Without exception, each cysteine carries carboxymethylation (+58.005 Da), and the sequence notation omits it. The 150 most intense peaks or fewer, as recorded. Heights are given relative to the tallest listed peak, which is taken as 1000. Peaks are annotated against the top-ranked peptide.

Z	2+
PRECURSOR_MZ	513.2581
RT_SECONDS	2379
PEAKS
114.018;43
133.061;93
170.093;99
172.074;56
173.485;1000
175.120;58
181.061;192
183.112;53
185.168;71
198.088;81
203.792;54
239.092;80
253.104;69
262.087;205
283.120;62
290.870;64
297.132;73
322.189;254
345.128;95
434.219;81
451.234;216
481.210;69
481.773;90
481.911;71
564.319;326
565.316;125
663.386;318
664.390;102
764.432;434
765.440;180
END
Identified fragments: 175.120 is y1; 198.088 is b2-CH4SO; 262.087 is b2; 322.189 is y2; 345.128 is b3-H2O; 451.234 is y3; 564.319 is y4; 663.386 is y5; 664.390 is y5 13C; 764.432 is y6; 765.440 is y6 13C
Candidate sequences: {"NM(+15.99)TVIEFR": "very high"}
Modified residues: oxidation on M2; Formula: C44H72N12O14S; Calculated monoisotopic mass: 1024.5012 Da; Error: +0.5 ppm; Matched intensity: 48%; Backbone bonds with an ion: 6 of 7; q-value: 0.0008; Protein match: TMOD (MEDL_14474, A0A8S3QS36); Protein positions: 247-254; Measured neutral mass: 1024.502 Da; Order taken from the database: N1-M2

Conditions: The specimen is from Mytilus edulis. Gel bands reduced with DTT, alkylated with iodoacetic acid, trypsin digested; nano-LC on Acclaim PepMap C18, 3 h 2-35% acetonitrile gradient; Orbitrap Fusion, MS1 120,000 resolution, HCD MS2 at top speed. The digest was prepared with trypsin. Note that the instrument was Orbitrap Fusion.